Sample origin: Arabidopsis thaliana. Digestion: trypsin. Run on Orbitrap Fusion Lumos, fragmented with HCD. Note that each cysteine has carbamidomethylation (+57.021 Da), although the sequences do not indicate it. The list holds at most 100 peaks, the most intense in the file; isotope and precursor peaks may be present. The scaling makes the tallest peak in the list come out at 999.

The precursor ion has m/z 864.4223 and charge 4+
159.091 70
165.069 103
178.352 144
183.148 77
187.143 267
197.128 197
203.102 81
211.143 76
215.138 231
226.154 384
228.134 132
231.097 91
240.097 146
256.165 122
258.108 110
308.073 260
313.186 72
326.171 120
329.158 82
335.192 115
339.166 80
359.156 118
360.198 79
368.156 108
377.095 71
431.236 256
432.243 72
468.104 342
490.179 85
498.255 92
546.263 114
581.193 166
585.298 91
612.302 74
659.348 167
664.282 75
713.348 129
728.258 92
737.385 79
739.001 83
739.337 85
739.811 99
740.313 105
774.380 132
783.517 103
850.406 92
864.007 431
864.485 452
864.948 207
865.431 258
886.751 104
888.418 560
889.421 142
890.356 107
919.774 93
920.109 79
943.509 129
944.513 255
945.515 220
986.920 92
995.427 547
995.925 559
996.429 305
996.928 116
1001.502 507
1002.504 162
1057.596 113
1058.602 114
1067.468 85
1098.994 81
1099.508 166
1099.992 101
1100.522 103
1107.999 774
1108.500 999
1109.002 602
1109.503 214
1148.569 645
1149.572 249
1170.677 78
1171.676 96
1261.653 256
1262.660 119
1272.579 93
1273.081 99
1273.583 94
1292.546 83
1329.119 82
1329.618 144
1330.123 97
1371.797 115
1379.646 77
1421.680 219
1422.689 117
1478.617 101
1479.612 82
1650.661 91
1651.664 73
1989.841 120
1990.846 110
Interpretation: ITEQAGVVLTLDPKPIEGDWN[Ammonia-loss]GAGCHTNYSTK
Estimated probability: 70%
Fragment assignments: y3 (335.192), y4 (498.255), y5 (612.302), y6 (713.348), y7 (850.406), y9 (1067.468), y13 (1478.617), y13²⁺ (739.811), y15 (1650.661), y16²⁺ (890.356), y18 (1989.841), y18²⁺ (995.427), y20²⁺ (1107.999), y20³⁺ (739.001), y23²⁺ (1272.579), y24²⁺ (1329.119), b2 (215.138), y18-NH3²⁺ (986.920), y20-H2O²⁺ (1098.994), b2-H2O (197.128), b3-H2O (326.171), a2 (187.143), AGV internal (228.134), GVV internal (256.165), TEQ internal (359.156), immonium W (159.091), y20³⁺ iso1 (739.337), y13²⁺ iso1 (740.313), y18²⁺ iso1 (995.925), y18²⁺ iso2 (996.429), y18²⁺ iso3 (996.928), y20²⁺ iso1 (1108.500), y20²⁺ iso2 (1109.002), y20²⁺ iso3 (1109.503), y23²⁺ iso1 (1273.081), y23²⁺ iso2 (1273.583), y24²⁺ iso1 (1329.618), y24²⁺ iso2 (1330.123), y13 iso1 (1479.612), y15 iso1 (1651.664), y18 iso1 (1990.846)